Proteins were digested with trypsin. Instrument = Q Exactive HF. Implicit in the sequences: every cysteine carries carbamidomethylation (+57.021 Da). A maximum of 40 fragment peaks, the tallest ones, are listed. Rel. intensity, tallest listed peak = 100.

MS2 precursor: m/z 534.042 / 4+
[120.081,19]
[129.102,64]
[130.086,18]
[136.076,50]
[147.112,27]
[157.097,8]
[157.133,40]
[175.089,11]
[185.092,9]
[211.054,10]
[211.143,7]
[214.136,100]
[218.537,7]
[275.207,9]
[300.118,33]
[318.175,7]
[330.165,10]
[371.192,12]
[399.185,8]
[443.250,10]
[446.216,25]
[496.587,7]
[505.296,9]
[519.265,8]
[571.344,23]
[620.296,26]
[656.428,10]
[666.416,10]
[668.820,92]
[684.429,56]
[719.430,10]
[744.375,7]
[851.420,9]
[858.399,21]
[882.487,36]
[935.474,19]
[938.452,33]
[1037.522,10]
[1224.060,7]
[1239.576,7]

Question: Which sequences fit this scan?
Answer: {"IKTEVLIPSDVSFKEEGNK": "almost certain, 99%"}

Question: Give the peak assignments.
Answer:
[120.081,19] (Imm-F)
[129.102,64] (y1-H2O)
[130.086,18] (y1-NH3)
[136.076,50] (?)
[147.112,27] (y1)
[157.097,8] (int. PS-CO)
[157.133,40] (?)
[175.089,11] (?)
[185.092,9] (int. PS)
[211.054,10] (?)
[211.143,7] (int. IP)
[214.136,100] (?)
[218.537,7] (?)
[275.207,9] (?)
[300.118,33] (int. PSD)
[318.175,7] (y3)
[330.165,10] (int. TEV)
[371.192,12] (?)
[399.185,8] (int. PSDV)
[443.250,10] (int. TEVL)
[446.216,25] (y12+++)
[496.587,7] (?)
[505.296,9] (?)
[519.265,8] (y9++)
[571.344,23] (b5)
[620.296,26] (y11++)
[656.428,10] (a6)
[666.416,10] (b6-H2O)
[668.820,92] (y12++)
[684.429,56] (b6)
[719.430,10] (?)
[744.375,7] (?)
[851.420,9] (y7)
[858.399,21] (?)
[882.487,36] (?)
[935.474,19] (?)
[938.452,33] (y8)
[1037.522,10] (y9)
[1224.060,7] (?)
[1239.576,7] (y11)

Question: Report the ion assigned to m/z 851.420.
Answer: Ion y7 is the peak at m/z 851.420: the last 7 residues (FKEEGNK), charge 1+.

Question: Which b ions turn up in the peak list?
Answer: b5 and b6.

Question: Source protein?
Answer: DNA-directed RNA polymerase subunit alpha (rpoA, B9L6T7, Nautilia profundicola), residues 4 to 22.